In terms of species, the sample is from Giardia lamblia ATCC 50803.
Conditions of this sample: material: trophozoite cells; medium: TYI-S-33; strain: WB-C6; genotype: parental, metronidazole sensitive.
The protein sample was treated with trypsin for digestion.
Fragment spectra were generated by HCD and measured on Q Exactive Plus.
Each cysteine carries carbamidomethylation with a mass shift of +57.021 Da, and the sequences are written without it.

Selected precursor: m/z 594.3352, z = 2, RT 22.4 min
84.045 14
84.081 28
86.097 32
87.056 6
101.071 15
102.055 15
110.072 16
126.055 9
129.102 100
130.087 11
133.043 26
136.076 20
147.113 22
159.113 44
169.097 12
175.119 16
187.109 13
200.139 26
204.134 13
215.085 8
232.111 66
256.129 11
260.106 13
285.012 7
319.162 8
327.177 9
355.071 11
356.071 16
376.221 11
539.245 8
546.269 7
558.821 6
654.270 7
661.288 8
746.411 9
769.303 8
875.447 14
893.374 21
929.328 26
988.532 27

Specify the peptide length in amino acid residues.
Number of residues: 10.

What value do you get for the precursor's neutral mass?
First m/z − 1.00728, then × 2: 1186.656 Da.

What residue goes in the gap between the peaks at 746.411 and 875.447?
The gap equals 129.036 and corresponds to glutamate (E), which has a residue mass of 129.043.

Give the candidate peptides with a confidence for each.
#1 AKLEEQITQK - 0.99

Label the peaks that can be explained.
| m/z | ion |
|---|---|
| 129.102 | y1-H2O |
| 86.097 | Imm-L/I |
| 84.081 | Imm-K-NH3 |
| 988.532 | y8 |
| 200.139 | b2 |
| 147.113 | y1 |
| 102.055 | Imm-E |
| 101.071 | Imm-Q |
| 875.447 | y7 |
| 84.045 | Imm-E-H2O |
| 130.087 | y1-NH3 |
| 376.221 | y3 |
| 746.411 | y6 |
| 558.821 | y9^2 |
Probable co-eluting peptide: CVCDDGYDGK, charge 2, m/z 594.72; its peaks: y2 204.134, b2 260.106, y3 319.162, y5 539.245, y6 654.270, y7 769.303, y8 929.328